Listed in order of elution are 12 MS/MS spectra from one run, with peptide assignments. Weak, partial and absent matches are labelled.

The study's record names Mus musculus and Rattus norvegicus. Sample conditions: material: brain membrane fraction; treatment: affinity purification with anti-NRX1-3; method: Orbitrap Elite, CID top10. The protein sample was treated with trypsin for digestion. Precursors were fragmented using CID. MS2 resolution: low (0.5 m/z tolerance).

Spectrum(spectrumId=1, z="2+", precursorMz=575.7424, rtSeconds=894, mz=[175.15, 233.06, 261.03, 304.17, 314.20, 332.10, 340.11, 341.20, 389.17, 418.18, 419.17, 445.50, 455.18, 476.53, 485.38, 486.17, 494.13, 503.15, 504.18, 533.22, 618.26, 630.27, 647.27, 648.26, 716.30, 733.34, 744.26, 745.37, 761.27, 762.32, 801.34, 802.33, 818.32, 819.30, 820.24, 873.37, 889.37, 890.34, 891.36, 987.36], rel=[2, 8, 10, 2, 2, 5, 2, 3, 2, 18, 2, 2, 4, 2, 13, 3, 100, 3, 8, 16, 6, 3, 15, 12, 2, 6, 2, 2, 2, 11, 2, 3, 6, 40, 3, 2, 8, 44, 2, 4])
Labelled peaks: y1 +R at 175.15, y3 +NE at 418.18, y4 +D at 533.22, y5 +N at 647.27, y6 +N[Deamidated] at 762.32, y7 +G at 819.30, y8 +A at 890.34, y9 +P at 987.36, y9++ at 494.13, b2 +YP at 261.03, b3 +A at 332.10, b4 +G at 389.17, b5 +N[Deamidated] at 504.18, b6 +N at 618.26, b7 +D at 733.34, y5-NH3 at 630.27, y6-H2O at 744.26, y7-NH3 at 802.33, y9-H2O++ at 485.38, b3-H2O at 314.20, a2 at 233.06, y3 iso1 at 419.17, y7 iso1 at 820.24, y8 iso1 at 891.36
Top candidate: YPAGN[Deamidated]NDNER [0.70]; or YPAGNN[Deamidated]DNER [0.30]

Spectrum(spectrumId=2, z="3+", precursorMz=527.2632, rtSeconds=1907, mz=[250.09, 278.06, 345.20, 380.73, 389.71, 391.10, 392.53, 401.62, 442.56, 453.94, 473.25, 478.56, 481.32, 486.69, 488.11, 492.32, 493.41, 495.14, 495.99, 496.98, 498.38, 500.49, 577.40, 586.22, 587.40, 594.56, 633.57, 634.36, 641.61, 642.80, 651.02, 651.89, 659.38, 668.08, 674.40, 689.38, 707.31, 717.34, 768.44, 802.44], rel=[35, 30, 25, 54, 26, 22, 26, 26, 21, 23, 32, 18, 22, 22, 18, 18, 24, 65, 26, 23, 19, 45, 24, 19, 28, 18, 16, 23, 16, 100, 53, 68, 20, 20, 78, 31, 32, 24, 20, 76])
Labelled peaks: y3 +VVK at 345.20, y5 +GA at 473.25, y6 +N at 587.40, y7 +S at 674.40, y8 +Q at 802.44, y8++ at 401.62, y13++ at 651.89, b2 +NY at 278.06, b3 +I at 391.10, b6 +S[Formyl]NS at 707.31, b7++ +A at 389.71, b8++ +Q at 453.94, b13++ at 668.08, b14++ +V at 717.34, b7-H2O++ at 380.73, a2 at 250.09
Top candidate: NYIS[Formyl]NSAQSNGAVVK [0.45]; or NYISNS[Formyl]AQSNGAVVK [0.40]

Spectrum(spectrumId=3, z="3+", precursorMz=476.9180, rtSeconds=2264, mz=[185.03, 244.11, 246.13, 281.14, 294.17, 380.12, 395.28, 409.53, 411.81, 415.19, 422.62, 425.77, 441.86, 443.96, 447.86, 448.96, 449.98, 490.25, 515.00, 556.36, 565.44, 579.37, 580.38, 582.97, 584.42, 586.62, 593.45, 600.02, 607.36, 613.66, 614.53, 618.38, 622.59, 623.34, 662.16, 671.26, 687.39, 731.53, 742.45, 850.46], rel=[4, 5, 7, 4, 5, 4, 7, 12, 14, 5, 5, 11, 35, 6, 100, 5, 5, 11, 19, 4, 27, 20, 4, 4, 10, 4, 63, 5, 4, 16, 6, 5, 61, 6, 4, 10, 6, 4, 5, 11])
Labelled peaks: y2 +FK at 294.17, y3 +T at 395.28, y5 +IA at 579.37, y6 +Y at 742.45, y10++ at 593.45, y11++ +K[Formyl] at 671.26, y11+++ at 447.86, b2 +SK[Formyl] at 244.11, b6 at 687.39, b7 +Y at 850.46, b7++ at 425.77, y10-H2O++ at 584.42, y5 iso1 at 580.38
Top candidate: SK[Formyl]GKEEYIATFK [0.45]; or S[Formyl]KGKEEYIATFK [0.25]; or [Formyl]-SKGKEEYIATFK [0.15]

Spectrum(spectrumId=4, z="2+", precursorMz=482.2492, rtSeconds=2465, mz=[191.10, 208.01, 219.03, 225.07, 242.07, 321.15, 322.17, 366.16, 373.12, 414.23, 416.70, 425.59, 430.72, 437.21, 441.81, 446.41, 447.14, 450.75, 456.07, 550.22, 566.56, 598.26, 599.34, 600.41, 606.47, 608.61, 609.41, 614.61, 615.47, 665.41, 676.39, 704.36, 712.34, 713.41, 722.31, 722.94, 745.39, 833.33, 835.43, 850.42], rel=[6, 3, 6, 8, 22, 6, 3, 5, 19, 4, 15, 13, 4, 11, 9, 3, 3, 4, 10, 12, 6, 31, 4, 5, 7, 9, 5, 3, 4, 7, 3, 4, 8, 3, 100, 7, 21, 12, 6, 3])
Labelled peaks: y2 +FR at 322.17, y3 +S[Formyl] at 437.21, y4 +L at 550.22, y5 +D at 665.41, y6 +G at 722.31, y7 +Q at 850.42, y7++ at 425.59, b2 +LQ at 242.07, b4 +GD at 414.23, y6-H2O at 704.36, y7-NH3 at 833.33, y7-H2O++ at 416.70, b2-NH3 at 225.07
Top candidate: LQGDLS[Formyl]FR [0.90]

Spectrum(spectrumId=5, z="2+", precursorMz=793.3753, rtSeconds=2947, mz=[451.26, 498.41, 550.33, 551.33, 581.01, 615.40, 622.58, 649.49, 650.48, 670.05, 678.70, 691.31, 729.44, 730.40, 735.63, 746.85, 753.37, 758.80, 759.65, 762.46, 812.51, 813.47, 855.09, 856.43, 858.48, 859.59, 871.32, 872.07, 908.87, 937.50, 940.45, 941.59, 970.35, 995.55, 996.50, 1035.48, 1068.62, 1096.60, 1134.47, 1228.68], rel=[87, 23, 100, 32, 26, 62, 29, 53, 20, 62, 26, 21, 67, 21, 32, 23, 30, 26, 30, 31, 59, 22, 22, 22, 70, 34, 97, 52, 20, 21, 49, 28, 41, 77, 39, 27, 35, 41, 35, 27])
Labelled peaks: y3 +FER at 451.26, y4 +V at 550.33, y5 +V at 649.49, y6 +Y at 812.51, y7 +Q at 940.45, y8 +Q at 1068.62, y9 +C[Carbamidomethyl] at 1228.68, b8 at 1035.48, b9 +V at 1134.47, y4 iso1 at 551.33, y5 iso1 at 650.48, y6 iso1 at 813.47, y7 iso1 at 941.59
Top candidate: LDQC[Carbamidomethyl]QQYVVFER picked at isotope +1 [0.90]

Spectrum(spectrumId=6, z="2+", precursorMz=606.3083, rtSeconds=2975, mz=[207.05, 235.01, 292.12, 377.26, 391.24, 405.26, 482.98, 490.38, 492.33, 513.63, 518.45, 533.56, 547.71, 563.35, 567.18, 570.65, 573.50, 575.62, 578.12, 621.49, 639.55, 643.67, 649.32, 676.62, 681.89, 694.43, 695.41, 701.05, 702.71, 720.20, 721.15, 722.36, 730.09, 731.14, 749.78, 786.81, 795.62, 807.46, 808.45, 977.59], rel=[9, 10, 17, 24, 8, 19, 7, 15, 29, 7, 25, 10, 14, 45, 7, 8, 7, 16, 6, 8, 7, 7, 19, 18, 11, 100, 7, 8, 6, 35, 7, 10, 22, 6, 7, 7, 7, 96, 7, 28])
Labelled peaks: y3 +TS[Formyl]R at 391.24, y4 +T at 492.33, y5 +A at 563.35, y6 +M at 694.43, y7 +L at 807.46, y9 +GI at 977.59, b2 +AY at 235.01, b3 +G at 292.12, b4 +I at 405.26, b5 +L at 518.45, b6 +M at 649.32, a2 at 207.05, a4 at 377.26, a5 at 490.38, a6 at 621.49, y6 iso1 at 695.41, y7 iso1 at 808.45
Top candidate: AYGILMATTS[Formyl]R [0.55]; or AYGILMATT[Formyl]SR [0.30]

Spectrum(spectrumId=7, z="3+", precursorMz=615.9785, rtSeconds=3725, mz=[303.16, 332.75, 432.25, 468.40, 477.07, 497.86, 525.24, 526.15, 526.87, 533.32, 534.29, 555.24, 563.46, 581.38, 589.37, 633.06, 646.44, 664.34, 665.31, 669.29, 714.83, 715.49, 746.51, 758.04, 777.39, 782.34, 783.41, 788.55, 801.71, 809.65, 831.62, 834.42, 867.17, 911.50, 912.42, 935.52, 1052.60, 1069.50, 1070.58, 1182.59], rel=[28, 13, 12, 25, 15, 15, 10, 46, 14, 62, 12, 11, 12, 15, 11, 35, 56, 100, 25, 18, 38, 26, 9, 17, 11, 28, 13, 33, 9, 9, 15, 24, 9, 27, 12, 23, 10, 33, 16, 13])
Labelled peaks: y2 +KR at 303.16, y3 +E at 432.25, y4 +T at 533.32, y5 +M at 664.34, y5++ at 332.75, y6 +I at 777.39, y7 +G at 834.42, y8 +T at 935.52, y8++ at 468.40, y10++ +IE at 589.37, y11++ +N at 646.44, y12++ +H at 714.83, y12+++ at 477.07, y13++ +F at 788.55, b4 at 555.24, b5 +N at 669.29, b6 +I at 782.34, b7 +E at 911.50, b9 +TG at 1069.50, b10 +I at 1182.59, b8-H2O++ at 497.86, y13+++ or b9-H2O++ at 526.15, y4 iso1 at 534.29, y5 iso1 at 665.31, b6 iso1 at 783.41, b7 iso1 at 912.42, b9 iso1 at 1070.58
Top candidate: [Formyl]-LEFHNIETGIMTEKR [0.85]

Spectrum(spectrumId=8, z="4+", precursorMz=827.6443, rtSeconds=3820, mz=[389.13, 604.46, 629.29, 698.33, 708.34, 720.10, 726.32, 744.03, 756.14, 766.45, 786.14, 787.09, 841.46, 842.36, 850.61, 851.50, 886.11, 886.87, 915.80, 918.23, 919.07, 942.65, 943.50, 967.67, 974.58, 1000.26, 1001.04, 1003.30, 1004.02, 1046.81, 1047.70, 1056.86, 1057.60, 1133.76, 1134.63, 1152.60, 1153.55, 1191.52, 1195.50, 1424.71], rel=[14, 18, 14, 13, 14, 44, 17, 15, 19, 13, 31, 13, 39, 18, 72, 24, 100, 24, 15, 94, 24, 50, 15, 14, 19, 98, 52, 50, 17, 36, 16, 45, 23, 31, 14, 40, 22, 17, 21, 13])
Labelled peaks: y7 at 766.45, y14++ at 786.14, y15++ +E at 850.61, y16++ +A at 886.11, y17++ +L at 942.65, y18++ +D at 1000.26, y19++ +L at 1056.86, y24+++ at 915.80, b6 at 726.32, b7 +D at 841.46, b10 +PEQ at 1195.50, y5-H2O at 604.46, b6-H2O at 708.34, a6 at 698.33, b7 iso1 at 842.36
Top candidate: TLGYQYDPEQLDLAENM[Oxidation]VSQNDGSFISKK picked at isotope +1 [0.85]

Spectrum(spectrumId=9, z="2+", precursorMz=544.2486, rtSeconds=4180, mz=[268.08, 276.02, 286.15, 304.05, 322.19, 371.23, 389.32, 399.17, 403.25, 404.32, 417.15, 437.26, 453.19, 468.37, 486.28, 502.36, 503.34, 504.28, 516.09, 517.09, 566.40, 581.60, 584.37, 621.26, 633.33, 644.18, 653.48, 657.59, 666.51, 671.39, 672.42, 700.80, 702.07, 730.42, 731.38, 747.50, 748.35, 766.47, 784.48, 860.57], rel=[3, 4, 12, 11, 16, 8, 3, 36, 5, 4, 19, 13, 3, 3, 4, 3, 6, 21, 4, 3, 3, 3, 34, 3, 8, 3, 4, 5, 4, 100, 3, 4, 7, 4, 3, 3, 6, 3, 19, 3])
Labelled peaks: y2 +FR at 322.19, y3 +D at 437.26, y4 +F at 584.37, y5 +S at 671.39, y6 +I at 784.48, b3 +[Formyl]-MGS at 304.05, b4 +I at 417.15, b5 +S at 504.28, y4-H2O at 566.40, b3-H2O at 286.15, b4-H2O at 399.17, b5-H2O at 486.28, b6-H2O at 633.33, b7-H2O at 748.35, y5 iso1 at 672.42
Top candidate: [Formyl]-MGSISFDFR [0.85]

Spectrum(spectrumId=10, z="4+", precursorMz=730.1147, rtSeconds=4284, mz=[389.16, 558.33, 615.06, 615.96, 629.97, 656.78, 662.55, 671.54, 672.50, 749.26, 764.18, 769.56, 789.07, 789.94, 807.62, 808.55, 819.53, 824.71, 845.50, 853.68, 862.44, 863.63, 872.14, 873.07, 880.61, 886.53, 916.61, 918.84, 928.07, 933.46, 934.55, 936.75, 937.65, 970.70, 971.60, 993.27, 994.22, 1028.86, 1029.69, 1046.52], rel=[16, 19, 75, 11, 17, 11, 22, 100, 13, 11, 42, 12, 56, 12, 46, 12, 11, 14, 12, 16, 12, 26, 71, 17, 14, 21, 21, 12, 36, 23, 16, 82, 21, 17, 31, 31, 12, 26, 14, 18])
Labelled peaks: y7 at 886.53, y9++ +ND at 558.33, y10++ +I at 615.06, y11++ +I at 671.54, y13++ +NA at 764.18, y14++ +S at 807.62, y15++ +E at 872.14, y16++ +E at 936.75, y17++ +I at 993.27, y18++ +A at 1028.86, b7 at 749.26, b8 +I at 862.44, b9 +A at 933.46, b10 +I at 1046.52, b15++ at 789.07, b16++ or b8-NH3 at 845.50, b9 iso1 at 934.55
Top candidate: FNVGTDDIAIEESNAIINDGK[Formyl]YHVVR [0.30]

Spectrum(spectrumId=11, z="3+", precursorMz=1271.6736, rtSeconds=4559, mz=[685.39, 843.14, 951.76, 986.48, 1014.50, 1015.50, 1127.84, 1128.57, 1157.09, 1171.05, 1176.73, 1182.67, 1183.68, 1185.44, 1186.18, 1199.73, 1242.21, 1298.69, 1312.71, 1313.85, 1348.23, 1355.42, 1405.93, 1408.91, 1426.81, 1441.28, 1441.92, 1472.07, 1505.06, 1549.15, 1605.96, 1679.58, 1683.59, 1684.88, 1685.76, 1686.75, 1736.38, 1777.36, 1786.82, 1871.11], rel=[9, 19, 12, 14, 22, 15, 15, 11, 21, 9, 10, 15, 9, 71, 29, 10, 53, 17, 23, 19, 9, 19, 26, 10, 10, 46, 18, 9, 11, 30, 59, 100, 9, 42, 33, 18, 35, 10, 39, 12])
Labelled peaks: y10 at 1128.57, y17 at 1871.11, y21++ at 1157.09, y22++ +G at 1185.44, y23++ +I at 1242.21, y24++ +I at 1298.69, y25++ +I at 1355.42, y26++ +T at 1405.93, y27++ +A at 1441.28, y28++ +Q at 1505.06, y29++ +S at 1549.15, y30++ +N at 1605.96, y31++ +F at 1679.58, y32++ +I at 1736.38, y33++ +T at 1786.82, b28++ at 1472.07, y22-H2O++ at 1176.73, b9-NH3 at 986.48, b11-H2O at 1199.73, b12-H2O at 1312.71, b13-NH3 at 1426.81, b33++ or y33-H2O++ at 1777.36, b12-H2O iso1 at 1313.85
Top candidate: QLTIFNSQATIIIGGKEQGQPFQGQLSGLYYN[Deamidated]GLK [0.65]; or QLTIFNSQATIIIGGKEQGQPFQGQ[Deamidated]LSGLYYNGLK [0.10]; or QLTIFNSQATIIIGGKEQGQPFQ[Deamidated]GQLSGLYYNGLK [0.10]; or QLTIFNSQATIIIGGKEQGQ[Deamidated]PFQGQLSGLYYNGLK [0.10]

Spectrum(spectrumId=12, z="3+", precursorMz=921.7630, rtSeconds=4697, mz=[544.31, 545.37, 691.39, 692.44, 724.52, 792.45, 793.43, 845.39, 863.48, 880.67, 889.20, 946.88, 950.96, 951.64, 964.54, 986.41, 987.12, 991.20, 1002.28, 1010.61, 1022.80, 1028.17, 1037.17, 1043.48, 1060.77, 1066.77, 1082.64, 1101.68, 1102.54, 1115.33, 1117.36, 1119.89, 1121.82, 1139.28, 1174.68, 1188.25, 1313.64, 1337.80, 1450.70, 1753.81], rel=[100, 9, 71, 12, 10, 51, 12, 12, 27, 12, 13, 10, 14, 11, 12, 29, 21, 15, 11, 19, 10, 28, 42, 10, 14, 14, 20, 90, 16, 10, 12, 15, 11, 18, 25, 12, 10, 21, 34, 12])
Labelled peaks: y5 at 544.31, y6 +F at 691.39, y7 +T at 792.45, y8 +A at 863.48, y9 +F at 1010.61, y11 +C[Propionamide]E at 1313.64, b10 at 1043.48, b11 +M at 1174.68, b13 +YI at 1450.70, b15 +C[Propionamide]E at 1753.81, b16++ +F at 950.96, b18++ +AT at 1037.17, y8-H2O at 845.39, y15-H2O++ at 880.67, y20-H2O++ at 1188.25, b7-H2O at 724.52, b18-H2O++ at 1028.17, b19-H2O++ at 1101.68, b9 or b17++ at 986.41, y5 iso1 at 545.37, y6 iso1 at 692.44, y7 iso1 at 793.43
Top candidate: LSGLELEDEGMYIC[Propionamide]EFATFPTGNR [0.40]